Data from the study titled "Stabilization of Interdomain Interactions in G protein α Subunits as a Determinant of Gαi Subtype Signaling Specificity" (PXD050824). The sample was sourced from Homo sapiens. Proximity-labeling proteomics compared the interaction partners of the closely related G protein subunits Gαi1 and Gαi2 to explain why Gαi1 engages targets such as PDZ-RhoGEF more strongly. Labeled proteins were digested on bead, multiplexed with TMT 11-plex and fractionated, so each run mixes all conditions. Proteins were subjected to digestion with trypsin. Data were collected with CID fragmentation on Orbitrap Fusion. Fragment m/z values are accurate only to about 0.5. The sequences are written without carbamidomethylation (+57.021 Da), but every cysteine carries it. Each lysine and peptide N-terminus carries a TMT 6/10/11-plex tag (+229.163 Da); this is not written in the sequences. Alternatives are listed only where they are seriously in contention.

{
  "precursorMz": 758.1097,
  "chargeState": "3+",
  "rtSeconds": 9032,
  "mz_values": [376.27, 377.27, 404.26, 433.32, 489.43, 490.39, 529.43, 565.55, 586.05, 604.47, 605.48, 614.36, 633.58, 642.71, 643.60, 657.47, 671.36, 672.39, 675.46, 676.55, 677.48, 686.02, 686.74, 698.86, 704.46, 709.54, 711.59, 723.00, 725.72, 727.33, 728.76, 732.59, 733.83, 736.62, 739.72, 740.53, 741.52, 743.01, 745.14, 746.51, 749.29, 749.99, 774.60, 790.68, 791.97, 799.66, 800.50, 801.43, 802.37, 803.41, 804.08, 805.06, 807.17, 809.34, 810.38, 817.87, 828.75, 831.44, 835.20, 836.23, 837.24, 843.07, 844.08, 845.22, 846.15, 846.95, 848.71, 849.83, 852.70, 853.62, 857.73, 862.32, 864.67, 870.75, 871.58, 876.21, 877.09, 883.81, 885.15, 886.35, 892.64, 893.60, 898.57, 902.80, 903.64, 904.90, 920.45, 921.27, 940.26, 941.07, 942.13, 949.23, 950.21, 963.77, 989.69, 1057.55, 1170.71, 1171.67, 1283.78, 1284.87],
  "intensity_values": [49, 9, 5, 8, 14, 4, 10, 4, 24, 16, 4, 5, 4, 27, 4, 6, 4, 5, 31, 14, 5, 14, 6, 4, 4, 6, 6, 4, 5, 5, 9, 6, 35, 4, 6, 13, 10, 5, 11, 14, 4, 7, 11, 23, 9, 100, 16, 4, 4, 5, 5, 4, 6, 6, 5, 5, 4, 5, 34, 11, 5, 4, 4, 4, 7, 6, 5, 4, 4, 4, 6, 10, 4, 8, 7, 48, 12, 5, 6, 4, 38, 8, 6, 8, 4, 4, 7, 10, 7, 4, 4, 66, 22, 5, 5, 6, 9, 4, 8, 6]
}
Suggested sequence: QLEASLDALLSQVADLK
Posterior probability: 0.99
Monoisotopic mass: 2271.3092 Da | Precursor error: -0.8 ppm | Explained intensity: 51% | Bonds covered: 10 of 16 | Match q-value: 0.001 | Protein match: Mediator of RNA polymerase II transcription subunit 8 (MED8, Q96G25) | Location: 7-23
Ions assigned:
m/z 799.66: b13^2+
m/z 949.23: b16^2+
m/z 376.27: y1
m/z 892.64: b15^2+
m/z 835.20: b14^2+
m/z 675.46: y4
m/z 642.71: b10^2+
m/z 586.05: b9^2+
m/z 790.68: b13-18^2+
m/z 604.47: y3
m/z 489.43: y2
m/z 686.02: b11^2+
m/z 676.55: y4 iso1
m/z 740.53: b5-18
m/z 774.60: y5
m/z 529.43: b8^2+
m/z 1170.71: b9
m/z 377.27: y1 iso1
m/z 1283.78: b10
m/z 1284.87: b10 iso1
m/z 657.47: y4-18
m/z 1057.55: b8
m/z 989.69: y7
m/z 490.39: y2 iso1
m/z 1171.67: b9 iso1
m/z 605.48: y3 iso1
m/z 671.36: b4